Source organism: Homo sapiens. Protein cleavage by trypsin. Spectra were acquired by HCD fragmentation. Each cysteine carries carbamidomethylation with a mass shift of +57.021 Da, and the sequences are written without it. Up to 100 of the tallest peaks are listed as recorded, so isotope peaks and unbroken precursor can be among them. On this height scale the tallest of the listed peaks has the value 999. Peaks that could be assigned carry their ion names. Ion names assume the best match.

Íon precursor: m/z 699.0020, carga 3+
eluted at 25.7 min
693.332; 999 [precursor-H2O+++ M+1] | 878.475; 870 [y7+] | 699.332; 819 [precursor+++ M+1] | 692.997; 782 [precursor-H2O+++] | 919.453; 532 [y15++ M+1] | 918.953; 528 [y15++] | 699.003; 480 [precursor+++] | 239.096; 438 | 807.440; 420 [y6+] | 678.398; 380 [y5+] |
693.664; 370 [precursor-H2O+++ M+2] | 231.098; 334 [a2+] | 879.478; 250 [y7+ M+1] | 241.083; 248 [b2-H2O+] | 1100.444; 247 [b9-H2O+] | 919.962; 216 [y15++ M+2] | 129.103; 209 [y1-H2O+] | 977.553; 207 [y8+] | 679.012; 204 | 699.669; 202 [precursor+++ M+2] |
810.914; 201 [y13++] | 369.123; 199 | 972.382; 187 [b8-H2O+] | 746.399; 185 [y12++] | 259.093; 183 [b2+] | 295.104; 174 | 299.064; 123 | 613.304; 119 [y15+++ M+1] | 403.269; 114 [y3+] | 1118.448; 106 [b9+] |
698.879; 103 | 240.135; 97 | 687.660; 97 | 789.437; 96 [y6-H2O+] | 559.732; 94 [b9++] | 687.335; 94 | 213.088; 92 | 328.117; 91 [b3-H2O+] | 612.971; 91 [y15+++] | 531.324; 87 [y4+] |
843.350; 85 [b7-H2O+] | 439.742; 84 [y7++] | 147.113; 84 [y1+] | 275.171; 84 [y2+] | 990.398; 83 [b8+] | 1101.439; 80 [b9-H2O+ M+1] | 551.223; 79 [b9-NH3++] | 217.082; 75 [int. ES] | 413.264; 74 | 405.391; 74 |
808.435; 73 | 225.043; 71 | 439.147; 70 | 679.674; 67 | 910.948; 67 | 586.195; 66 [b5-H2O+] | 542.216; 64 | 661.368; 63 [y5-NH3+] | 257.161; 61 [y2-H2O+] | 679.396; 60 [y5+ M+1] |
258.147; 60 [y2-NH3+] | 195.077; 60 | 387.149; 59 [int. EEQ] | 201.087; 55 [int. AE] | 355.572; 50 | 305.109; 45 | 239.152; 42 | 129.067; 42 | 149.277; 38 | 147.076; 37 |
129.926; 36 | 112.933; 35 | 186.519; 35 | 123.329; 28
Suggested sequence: EESEEKEEQVAEFQKQK 99%
Modifications: none
Formula: C88H139N23O36
Error: +4.2 ppm
Share of listed intensity explained: 80%
Bonds covered: 12 of 16
Organism: Homo sapiens
Neutral mass: 2093.984 Da